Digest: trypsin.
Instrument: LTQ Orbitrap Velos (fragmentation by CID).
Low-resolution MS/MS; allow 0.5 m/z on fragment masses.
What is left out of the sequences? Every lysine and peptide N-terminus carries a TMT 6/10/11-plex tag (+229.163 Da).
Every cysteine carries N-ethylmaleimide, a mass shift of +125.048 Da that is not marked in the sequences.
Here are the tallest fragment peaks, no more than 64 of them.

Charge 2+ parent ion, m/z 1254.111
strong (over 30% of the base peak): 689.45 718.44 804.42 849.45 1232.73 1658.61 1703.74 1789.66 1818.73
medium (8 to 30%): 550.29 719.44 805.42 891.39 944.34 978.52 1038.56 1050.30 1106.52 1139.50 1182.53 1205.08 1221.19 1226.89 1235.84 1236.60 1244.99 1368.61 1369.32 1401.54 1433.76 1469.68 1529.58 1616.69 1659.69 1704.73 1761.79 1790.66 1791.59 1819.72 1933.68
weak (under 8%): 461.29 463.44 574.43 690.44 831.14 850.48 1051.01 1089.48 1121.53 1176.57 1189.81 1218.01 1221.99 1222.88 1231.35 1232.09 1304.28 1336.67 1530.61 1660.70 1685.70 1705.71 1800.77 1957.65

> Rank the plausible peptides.
SGSIDDSFTDFQEMPASSK
Posterior probability: 0.99
Other possibilities: n/a

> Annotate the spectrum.
463.44 = y2+, 550.29 = y3+, 718.44 = y5+, 849.45 = y6+, 978.52 = y7+, 1106.52 = y8+, 1368.61 = y10+, 1469.68 = y11+, 1616.69 = y12+, 1703.74 = y13+, 1818.73 = y14+, 1933.68 = y15+, 461.29 = b3+, 574.43 = b4+, 689.45 = b5+, 804.42 = b6+, 891.39 = b7+, 1038.56 = b8+, 1139.50 = b9+, 1401.54 = b11+, 1529.58 = b12+, 1658.61 = b13+, 1789.66 = b14+, 1957.65 = b16+, 1089.48 = y8-NH3+, 1685.70 = y13-H2O+, 1800.77 = y14-H2O+, 1121.53 = b9-H2O+, 1761.79 = a14+, 1244.99 = p-H2O++, 690.44 = b5+ isotope, 719.44 = y5+ isotope, 805.42 = b6+ isotope, 850.48 = y6+ isotope, 1530.61 = b12+ isotope, 1659.69 = b13+ isotope, 1704.73 = y13+ isotope, 1790.66 = b14+ isotope, 1819.72 = y14+ isotope

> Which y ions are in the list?
y2, y3, y5, y6, y7, y8, y10, y11, y12, y13, y14 and y15.

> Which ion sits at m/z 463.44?
m/z 463.44 corresponds to y2+, i.e. the last 2 residues (SK), charge 1+.